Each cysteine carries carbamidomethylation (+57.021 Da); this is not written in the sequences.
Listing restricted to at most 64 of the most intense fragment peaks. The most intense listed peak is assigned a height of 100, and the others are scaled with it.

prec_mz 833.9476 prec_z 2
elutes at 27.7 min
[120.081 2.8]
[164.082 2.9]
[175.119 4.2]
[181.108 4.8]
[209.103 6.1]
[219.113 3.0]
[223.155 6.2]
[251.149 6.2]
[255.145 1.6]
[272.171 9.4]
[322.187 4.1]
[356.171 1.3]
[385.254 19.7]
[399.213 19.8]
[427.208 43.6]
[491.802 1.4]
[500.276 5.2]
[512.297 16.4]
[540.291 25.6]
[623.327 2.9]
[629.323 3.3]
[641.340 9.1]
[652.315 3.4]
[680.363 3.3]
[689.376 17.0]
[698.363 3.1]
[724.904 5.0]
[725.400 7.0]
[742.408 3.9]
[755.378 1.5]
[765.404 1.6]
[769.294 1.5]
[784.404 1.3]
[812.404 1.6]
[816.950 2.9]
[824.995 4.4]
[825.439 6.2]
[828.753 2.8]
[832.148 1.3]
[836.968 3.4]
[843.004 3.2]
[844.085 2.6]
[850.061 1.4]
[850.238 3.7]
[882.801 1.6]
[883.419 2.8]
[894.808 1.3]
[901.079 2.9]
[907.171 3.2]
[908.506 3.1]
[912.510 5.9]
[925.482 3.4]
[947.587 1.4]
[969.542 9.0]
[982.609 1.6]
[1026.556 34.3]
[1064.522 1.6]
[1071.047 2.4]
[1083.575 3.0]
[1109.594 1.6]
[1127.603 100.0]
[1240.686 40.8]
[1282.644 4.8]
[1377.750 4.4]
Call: AFAHITGGGLLEN[Deamidated]IPR
Probability correct: 99%
Next best: -
Matched intensity: 87%; From protein: Trifunctional purine biosynthetic protein adenosine-3 (GART, P22102); Residues: 677-692; Taxon: Homo sapiens; Measured neutral mass: 1665.881 Da
Fragment matches:
[120.081 2.8] "immonium F"
[164.082 2.9] "?"
[175.119 4.2] "y1"
[181.108 4.8] "int AH-CO"
[209.103 6.1] "int AH"
[219.113 3.0] "b2"
[223.155 6.2] "int HI-CO"
[251.149 6.2] "int HI"
[255.145 1.6] "y2-NH3"
[272.171 9.4] "y2"
[322.187 4.1] "int AHI"
[356.171 1.3] "int FAH"
[385.254 19.7] "y3"
[399.213 19.8] "a4"
[427.208 43.6] "b4"
[491.802 1.4] "?"
[500.276 5.2] "y4"
[512.297 16.4] "a5"
[540.291 25.6] "b5"
[623.327 2.9] "b6-H2O"
[629.323 3.3] "y5"
[641.340 9.1] "b6"
[652.315 3.4] "?"
[680.363 3.3] "?"
[689.376 17.0] "y13^2+"
[698.363 3.1] "b7"
[724.904 5.0] "y14^2+"
[725.400 7.0] "y14^2+ isotope"
[742.408 3.9] "y6"
[755.378 1.5] "b8"
[765.404 1.6] "?"
[769.294 1.5] "?"
[784.404 1.3] "a9"
[812.404 1.6] "b9"
[816.950 2.9] "?"
[824.995 4.4] "?"
[825.439 6.2] "precursor-NH3^2+"
[828.753 2.8] "?"
[832.148 1.3] "?"
[836.968 3.4] "?"
[843.004 3.2] "?"
[844.085 2.6] "?"
[850.061 1.4] "?"
[850.238 3.7] "?"
[882.801 1.6] "?"
[883.419 2.8] "?"
[894.808 1.3] "?"
[901.079 2.9] "?"
[907.171 3.2] "?"
[908.506 3.1] "?"
[912.510 5.9] "y8"
[925.482 3.4] "b10"
[947.587 1.4] "?"
[969.542 9.0] "y9"
[982.609 1.6] "?"
[1026.556 34.3] "y10"
[1064.522 1.6] "?"
[1071.047 2.4] "?"
[1083.575 3.0] "?"
[1109.594 1.6] "y11-H2O"
[1127.603 100.0] "y11"
[1240.686 40.8] "y12"
[1282.644 4.8] "b13"
[1377.750 4.4] "y13"

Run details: The sample material stems from Homo sapiens. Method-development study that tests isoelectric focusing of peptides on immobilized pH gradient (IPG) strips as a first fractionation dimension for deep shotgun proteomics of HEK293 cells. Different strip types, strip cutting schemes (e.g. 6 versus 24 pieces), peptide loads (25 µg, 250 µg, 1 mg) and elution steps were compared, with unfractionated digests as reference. Sample details: run type: fraction series; strain: HEK293; material: cells; fraction: 19. Proteins were cut into peptides with trypsin. MS/MS fragmentation: HCD.